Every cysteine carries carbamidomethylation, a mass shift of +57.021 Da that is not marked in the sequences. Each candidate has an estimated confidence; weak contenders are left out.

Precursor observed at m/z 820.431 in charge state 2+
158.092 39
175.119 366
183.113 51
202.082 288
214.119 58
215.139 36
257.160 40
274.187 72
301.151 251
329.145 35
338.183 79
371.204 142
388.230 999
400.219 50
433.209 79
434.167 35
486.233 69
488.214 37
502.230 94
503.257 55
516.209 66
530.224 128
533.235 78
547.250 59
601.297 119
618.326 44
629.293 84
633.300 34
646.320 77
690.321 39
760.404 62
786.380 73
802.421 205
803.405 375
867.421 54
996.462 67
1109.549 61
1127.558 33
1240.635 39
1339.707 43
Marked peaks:
760.404,y6
1127.558,y9 +ETH
1240.635,y10 +I
1339.707,y11 +V
202.082,b2 +SN
301.151,b3 +V
400.219,b4 +V
1109.549,y9-H2O
Call: SNVVIETHKEEELI [90%]
Mods: none
Elemental formula: C71H118N18O26
Intensity explained: 18%
Backbone bonds with an ion: 5 of 13
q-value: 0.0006
Protein: Ferredoxin (KK1_021070, A0A151UBX8)
Location: 133-146
Order not shown by the fragments: S1-N2, E6-H8, K9-I14

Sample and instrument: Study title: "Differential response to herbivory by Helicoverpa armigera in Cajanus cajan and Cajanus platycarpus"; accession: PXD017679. Species sampled: Cajanus cajan. Sample conditions: material: leaf. Digestion was done with trypsin. Spectra from Q Exactive HF.